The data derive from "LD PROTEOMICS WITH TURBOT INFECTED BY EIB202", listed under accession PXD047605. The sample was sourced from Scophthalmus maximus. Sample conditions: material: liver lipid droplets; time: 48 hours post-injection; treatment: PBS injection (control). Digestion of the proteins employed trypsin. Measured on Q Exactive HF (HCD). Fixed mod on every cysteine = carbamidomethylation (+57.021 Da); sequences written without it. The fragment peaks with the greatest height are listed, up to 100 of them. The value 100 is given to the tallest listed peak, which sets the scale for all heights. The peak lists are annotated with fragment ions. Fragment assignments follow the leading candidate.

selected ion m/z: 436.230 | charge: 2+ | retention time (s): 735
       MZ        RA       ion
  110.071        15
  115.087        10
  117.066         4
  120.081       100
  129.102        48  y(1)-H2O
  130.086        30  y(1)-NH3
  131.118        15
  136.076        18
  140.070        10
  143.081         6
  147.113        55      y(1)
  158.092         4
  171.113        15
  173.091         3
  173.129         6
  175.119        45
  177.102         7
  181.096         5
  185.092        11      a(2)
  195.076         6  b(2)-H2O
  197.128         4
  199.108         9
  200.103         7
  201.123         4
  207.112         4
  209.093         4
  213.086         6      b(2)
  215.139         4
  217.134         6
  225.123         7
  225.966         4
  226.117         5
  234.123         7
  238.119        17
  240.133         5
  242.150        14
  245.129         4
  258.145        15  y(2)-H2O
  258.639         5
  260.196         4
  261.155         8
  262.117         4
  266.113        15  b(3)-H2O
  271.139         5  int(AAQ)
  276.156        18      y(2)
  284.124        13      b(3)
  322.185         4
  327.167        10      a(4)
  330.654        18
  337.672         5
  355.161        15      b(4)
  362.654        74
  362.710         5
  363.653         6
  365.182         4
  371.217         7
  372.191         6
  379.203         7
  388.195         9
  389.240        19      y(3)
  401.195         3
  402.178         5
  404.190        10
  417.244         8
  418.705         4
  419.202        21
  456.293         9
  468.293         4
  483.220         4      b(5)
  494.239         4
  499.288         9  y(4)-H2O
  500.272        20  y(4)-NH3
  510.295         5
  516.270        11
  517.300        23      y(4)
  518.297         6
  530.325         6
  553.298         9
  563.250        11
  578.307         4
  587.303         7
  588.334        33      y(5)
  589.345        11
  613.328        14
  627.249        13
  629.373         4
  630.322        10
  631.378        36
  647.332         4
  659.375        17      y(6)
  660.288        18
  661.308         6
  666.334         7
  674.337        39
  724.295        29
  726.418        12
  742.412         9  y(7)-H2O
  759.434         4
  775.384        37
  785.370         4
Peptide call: (pyro)-QTAAQLEK
Posterior probability: 99%
Runners-up: nothing close
Modifications: cyclisation to pyroglutamate on the N-terminus | Elemental formula: C37H62N10O14 | Share of listed intensity explained: 30% | Bonds covered: 6 of 7 | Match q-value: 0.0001 | Precursor neutral mass: 870.445 Da
Probably co-isolated: LQTLGVNK/2 at m/z 436.76, with b(2) 242.150, y(2) 261.155, y(4) 417.244, y(6) 631.378, b(7) 726.418, y(7) 759.434